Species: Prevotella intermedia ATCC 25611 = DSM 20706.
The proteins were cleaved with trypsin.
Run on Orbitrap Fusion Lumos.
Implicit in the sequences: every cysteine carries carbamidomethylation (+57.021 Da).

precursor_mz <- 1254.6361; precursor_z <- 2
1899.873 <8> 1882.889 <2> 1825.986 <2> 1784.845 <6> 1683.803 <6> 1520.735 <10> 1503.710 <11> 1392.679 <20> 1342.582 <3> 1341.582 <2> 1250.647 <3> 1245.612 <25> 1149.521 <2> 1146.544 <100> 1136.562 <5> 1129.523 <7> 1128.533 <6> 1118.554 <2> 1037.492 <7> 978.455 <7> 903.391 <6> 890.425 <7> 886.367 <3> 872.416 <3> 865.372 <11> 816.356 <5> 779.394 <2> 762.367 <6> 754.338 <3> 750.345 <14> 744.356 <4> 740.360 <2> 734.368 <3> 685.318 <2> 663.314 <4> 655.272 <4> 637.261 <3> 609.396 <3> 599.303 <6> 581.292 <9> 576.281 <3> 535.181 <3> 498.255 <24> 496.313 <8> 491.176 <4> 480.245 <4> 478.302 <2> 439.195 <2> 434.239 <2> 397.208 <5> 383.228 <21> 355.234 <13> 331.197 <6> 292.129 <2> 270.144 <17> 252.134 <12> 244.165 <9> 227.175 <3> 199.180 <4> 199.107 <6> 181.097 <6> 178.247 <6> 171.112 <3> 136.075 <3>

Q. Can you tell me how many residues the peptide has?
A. The peptide is 23 residues long.

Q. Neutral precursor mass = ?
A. A neutral mass of 2507.258 Da follows from (m/z − 1.00728) × 2.

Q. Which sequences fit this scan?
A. LIPTAIDTYQFVPAIDSSNMSPK (confidence 0.99)

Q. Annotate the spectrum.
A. immonium Y = 136.075 | int. PT-28 = 171.112 | int. PT-18 = 181.097 | int. PT = 199.107 | a2 = 199.180 | b2 = 227.175 | y2 = 244.165 | int. PTA-18 = 252.134 | int. PTA = 270.144 | int. YQ = 292.129 | y3 = 331.197 | int. IPTA = 383.228 | int. PAID = 397.208 | int. YQF = 439.195 | b5-18 = 478.302 | b5 = 496.313 | int. PTAID = 498.255 | y5 = 576.281 | int. PTAIDT = 599.303 | b6 = 609.396 | y6 = 663.314 | y7 = 750.345 | y8 = 865.372 | y9 = 978.455 | y11-18 = 1128.533 | y11-17 = 1129.523 | y11 = 1146.544 | y12 = 1245.612 | y13 = 1392.679 | y14-17 = 1503.710 | y14 = 1520.735 | y15 = 1683.803 | y16 = 1784.845 | y17 = 1899.873

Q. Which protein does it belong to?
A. asparaginase (CTI16_05535, A0A0S3UI49), residues 44 to 66; the same sequence is also encoded elsewhere (other genes: 6).